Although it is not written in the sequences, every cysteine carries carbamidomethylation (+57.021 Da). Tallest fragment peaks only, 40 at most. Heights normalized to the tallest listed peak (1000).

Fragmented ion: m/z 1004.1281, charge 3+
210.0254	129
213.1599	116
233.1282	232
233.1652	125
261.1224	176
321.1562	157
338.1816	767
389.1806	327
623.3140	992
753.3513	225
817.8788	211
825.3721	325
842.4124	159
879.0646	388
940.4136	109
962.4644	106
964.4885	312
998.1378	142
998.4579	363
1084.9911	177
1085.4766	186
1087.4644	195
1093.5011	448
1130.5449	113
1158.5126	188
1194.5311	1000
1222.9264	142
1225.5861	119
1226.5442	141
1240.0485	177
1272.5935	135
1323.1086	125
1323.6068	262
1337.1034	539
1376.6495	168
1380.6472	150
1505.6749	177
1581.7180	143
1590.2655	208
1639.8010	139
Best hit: FLDRYFYNQEEYVRFDSDVGEYR [0.99]
PTMs: none
Mass error: +1.8 ppm
Precursor neutral mass: 3009.362 Da
Order not shown by the fragments: F1-D3, Y7-E10, Y12-R14, S17-D18, V19-G20, Y22-R23
Peak labels: 233.1652 is a2, 321.1562 is y2-NH3, 338.1816 is y2, 623.3140 is y5, 753.3513 is b11^2+, 817.8788 is y13^2+, 825.3721 is y7, 842.4124 is b6, 879.0646 is y20^3+, 940.4136 is y8, 962.4644 is b14^2+, 998.1378 is parent-H2O^3+, 998.4579 is parent-NH3^3+, 1084.9911 is y17^2+, 1087.4644 is y9, 1093.5011 is b16^2+, 1158.5126 is y18^2+, 1194.5311 is b18^2+, 1226.5442 is y10-NH3, 1240.0485 is y19^2+, 1272.5935 is b20^2+, 1337.1034 is b21^2+, 1376.6495 is b10, 1505.6749 is b11

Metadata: The sample under study is from Homo sapiens. The study asks which proteins human primary monocyte-derived macrophages secrete in extracellular vesicles during influenza A virus infection. Vesicles were isolated from macrophage culture supernatants and analysed by LC-MS/MS. Sample conditions: material: extracellular vesicles from monocyte-derived macrophages. Note that fragmentation was by HCD.